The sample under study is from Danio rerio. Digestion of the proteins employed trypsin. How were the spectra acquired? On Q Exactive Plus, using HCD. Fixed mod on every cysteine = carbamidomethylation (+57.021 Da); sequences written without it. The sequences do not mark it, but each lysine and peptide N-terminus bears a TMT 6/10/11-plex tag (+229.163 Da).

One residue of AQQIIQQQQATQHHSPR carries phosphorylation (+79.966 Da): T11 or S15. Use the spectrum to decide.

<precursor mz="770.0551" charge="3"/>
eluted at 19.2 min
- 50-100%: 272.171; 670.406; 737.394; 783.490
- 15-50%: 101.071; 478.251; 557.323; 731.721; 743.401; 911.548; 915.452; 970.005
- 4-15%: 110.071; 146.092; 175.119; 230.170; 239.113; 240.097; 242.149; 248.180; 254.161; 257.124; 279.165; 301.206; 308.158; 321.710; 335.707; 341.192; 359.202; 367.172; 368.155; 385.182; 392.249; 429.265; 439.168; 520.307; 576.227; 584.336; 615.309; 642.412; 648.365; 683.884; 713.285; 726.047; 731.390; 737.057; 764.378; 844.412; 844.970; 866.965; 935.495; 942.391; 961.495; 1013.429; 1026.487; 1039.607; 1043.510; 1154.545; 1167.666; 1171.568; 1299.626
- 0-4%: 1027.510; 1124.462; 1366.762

It is on S15, making the peptide AQQIIQQQQATQHHS(+79.97)PR. The signal assigned to y_3 at 439.168, b_13^2 at 866.965 and b_14^2 at 935.495 is compatible with S15 and not with T11.

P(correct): 99%
Marked peaks:
ion	m/z
precursor-98^3	737.39
y_2	272.17
b_4	670.41
b_5	783.49
b_3	557.32
b_15-98^2	970.01
b_6	911.55
y_4-98	478.25
Q immonium	101.07
y_8-98	915.45
H immonium	110.07
int QQ	257.12
y_7-98	844.41
y_9-98	1043.51
b_7	1039.61
y_1	175.12
y_3-98	341.19
y_5-98	615.31
b_2	429.27
b_8	1167.67
y_10-98	1171.57
precursor-17^3	764.38
a_4	642.41
intact tag	230.17
int QI	242.15
y_3	439.17
b_14^2	935.50
b_1	301.21
y_11-98	1299.63
b_13^2	866.97
y_5-98^2	308.16
int QQQ	385.18
y_8	1013.43
y_7	942.39
y_5	713.29
int TQH	367.17
y_2-18	254.16
y_4	576.23
y_9-17	1124.46
b_10	1366.76